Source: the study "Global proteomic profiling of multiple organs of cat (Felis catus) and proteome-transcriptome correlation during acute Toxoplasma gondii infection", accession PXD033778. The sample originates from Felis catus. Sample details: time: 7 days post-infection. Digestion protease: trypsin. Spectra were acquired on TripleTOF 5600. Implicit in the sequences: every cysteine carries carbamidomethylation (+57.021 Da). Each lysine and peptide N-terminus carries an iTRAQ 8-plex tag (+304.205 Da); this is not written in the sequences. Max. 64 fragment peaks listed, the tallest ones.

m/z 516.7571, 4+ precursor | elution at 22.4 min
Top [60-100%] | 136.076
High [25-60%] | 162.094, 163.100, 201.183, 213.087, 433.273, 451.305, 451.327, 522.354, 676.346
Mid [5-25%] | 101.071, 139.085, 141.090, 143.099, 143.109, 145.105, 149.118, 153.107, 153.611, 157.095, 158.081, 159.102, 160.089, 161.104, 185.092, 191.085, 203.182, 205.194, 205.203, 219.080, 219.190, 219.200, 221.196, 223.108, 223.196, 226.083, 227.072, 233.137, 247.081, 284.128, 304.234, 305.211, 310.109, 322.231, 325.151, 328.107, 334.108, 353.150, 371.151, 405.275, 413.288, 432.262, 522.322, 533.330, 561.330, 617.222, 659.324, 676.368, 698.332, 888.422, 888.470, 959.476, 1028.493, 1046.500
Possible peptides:
1. QQDPDASMDSYAK | 99%
Modified residues: only the fixed ones; Formula: C73[13C]14H138N22[15N]2O31S; Calculated monoisotopic mass: 2063.0091 Da; Precursor error: -4.7 ppm; Matched intensity: 38%; Measured neutral mass: 2062.999 Da; Stretches of unproven order: P4-D5, M8-Y11
Assigned peaks: 101.071 is imm Q | 136.076 is imm Y | 305.211 is intact tag | 334.108 is int SMD | 405.275 is a1 | 433.273 is b1 | 451.327 is y1 | 522.354 is y2 | 533.330 is a2 | 561.330 is b2 | 617.222 is int PDASMD | 659.324 is b3-NH3 | 676.346 is b3 | 888.422 is b5 | 959.476 is b6 | 1028.493 is b7-H2O | 1046.500 is b7